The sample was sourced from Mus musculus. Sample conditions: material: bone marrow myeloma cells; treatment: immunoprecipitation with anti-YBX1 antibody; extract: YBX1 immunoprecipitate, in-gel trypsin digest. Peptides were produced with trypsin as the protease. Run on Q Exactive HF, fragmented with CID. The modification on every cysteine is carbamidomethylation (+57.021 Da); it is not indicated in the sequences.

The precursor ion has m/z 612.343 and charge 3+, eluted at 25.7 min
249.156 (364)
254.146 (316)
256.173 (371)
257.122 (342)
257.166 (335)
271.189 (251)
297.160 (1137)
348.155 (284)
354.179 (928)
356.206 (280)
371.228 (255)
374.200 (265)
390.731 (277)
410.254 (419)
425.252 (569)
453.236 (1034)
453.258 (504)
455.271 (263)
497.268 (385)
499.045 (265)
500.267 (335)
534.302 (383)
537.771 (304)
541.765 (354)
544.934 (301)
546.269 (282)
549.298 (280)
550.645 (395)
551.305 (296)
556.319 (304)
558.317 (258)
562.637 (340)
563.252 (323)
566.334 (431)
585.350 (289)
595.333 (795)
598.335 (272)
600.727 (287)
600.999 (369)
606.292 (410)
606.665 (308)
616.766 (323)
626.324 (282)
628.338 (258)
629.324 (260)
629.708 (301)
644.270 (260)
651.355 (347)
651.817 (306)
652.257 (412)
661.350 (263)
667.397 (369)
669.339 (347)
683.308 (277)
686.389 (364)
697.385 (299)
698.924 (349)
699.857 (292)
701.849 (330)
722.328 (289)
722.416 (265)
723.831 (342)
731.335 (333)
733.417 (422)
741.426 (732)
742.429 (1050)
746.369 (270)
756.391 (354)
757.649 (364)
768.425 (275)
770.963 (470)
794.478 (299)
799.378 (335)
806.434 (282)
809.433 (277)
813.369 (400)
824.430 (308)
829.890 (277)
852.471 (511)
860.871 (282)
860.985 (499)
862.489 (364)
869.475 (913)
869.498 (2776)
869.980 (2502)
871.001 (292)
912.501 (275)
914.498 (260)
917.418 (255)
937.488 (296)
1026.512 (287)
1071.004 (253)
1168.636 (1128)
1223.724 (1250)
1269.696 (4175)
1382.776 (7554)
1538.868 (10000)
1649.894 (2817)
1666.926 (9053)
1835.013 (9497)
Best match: PAQGVITTLENVSPPRR
ID confidence: 99%
Modifications: none
Monoisotopic mass: 1834.0061 Da
Share of listed intensity explained: 60%
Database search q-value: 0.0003
Protein: Fibronectin (Fn1, P11276)
Residues: 1893-1909
Observed mass: 1834.007 Da
Peak assignments:
| m/z | ion |
|---|---|
| 1538.868 | y14 |
| 1835.013 | parent |
| 1666.926 | y15 |
| 1382.776 | y12 |
| 1269.696 | y11 |
| 1649.894 | y15-NH3 |
| 297.160 | b3 |
| 1168.636 | y10 |
| 354.179 | b4 |
| 869.475 | y16 2+ |
| 595.333 | y5-NH3 |
| 741.426 | y13 2+ |
| 566.334 | b6 |
| 534.302 | y9 2+ |
| 606.665 | parent-NH3 3+ |
| 937.488 | y8-NH3 |
| 549.298 | b6-NH3 |
| 768.425 | b8 |
| 371.228 | int. GVIT |